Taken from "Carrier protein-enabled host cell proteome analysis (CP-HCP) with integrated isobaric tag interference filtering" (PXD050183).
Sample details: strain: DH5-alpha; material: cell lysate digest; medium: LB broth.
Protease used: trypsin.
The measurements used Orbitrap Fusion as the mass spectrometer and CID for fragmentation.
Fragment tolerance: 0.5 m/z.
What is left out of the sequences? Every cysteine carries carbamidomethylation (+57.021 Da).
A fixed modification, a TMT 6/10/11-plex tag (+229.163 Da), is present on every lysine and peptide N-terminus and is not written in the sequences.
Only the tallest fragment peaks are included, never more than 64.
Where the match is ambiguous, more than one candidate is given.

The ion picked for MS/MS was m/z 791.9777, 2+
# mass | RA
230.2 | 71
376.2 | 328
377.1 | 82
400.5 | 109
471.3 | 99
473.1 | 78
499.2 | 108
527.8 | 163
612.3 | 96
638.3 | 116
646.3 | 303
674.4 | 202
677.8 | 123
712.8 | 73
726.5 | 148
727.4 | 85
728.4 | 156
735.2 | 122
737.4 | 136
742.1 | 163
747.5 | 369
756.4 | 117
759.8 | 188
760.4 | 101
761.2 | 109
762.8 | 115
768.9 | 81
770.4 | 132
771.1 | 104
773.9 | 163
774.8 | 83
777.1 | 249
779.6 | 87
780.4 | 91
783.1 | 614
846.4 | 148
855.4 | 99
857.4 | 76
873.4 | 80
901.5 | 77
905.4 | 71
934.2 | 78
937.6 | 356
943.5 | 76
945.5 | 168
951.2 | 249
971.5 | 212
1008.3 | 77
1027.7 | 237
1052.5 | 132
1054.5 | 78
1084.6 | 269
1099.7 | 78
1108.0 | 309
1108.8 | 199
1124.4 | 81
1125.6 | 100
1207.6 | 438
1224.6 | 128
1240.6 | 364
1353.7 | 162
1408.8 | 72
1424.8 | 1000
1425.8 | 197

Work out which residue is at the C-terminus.
R = arginine.

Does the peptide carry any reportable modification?
No, there is none to report.

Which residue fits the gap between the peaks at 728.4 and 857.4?
Gap of 129.0 observed, consistent with residue mass 129.0 for glutamate (E).

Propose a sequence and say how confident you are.
LGVINEQAAVLAR
Estimated confidence: 0.99
Not ruled out: none

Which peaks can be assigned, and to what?
- 471.3: a3
- 499.2: b3
- 726.5: b5
- 727.4: b5 M+1
- 728.4: y7
- 783.1: parent-H2O++
- 855.4: b6
- 857.4: y8
- 971.5: y9
- 1054.5: b8
- 1084.6: y10
- 1125.6: b9
- 1207.6: b10-NH3
- 1224.6: b10
- 1240.6: y12
- 1408.8: b12

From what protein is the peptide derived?
Uncharacterized protein YccU (yccU, P75874), residues 102 to 114.